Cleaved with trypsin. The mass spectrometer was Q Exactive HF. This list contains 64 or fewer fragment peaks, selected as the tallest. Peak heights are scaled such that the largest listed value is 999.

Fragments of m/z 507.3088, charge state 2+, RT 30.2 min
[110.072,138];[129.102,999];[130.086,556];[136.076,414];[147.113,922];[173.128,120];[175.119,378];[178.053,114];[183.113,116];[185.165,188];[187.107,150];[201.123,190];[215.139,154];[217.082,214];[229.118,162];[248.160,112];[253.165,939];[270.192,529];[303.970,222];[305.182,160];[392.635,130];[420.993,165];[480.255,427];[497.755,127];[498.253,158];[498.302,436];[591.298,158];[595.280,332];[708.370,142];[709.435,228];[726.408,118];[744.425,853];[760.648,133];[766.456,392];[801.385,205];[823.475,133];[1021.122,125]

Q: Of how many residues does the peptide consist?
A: A total of 9 residues.

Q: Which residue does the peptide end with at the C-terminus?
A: K, that is, lysine.

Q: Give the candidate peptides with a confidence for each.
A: IRPLTQGTK
How sure: 99%

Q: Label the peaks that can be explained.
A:
y1-H2O	129.102
y1-NH3	130.086
y1	147.113
int(LT)	215.139
y2	248.160
b2-NH3	253.165
b2	270.192
y3	305.182
prec-H2O(2+)	498.302
b6	709.435
y7-H2O	726.408
y7	744.425
b7	766.456

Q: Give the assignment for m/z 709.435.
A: m/z 709.435 = b6; the first 6 residues (IRPLTQ), charge 1+.

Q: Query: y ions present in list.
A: y1, y2, y3 and y7.

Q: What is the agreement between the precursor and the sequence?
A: Theoretical m/z = 507.3087, thus error = +0.1 ppm.

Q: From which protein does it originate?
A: R3H and coiled-coil domain-containing protein 1 (R3hcc1, Q8BSI6), residues 426 to 434.